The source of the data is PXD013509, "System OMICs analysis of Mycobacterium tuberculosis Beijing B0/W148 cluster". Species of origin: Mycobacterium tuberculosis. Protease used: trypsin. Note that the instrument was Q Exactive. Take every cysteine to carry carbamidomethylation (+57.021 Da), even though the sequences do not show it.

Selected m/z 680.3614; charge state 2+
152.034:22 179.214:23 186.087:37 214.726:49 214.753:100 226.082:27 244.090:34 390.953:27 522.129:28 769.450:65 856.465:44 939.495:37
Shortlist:
* ENFLSPPVVETK (very likely)
Modified residues: none | Formula: C62H98N14O20 | Mass error: +0.0 ppm | Matched intensity: 35% | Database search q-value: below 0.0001 | Order not fixed by the main ion series: E1-N2, F3-L4, P6-K12
What each peak is:
mz,ion
226.08,b2-H2O
244.09,b2
769.45,y7
856.47,y8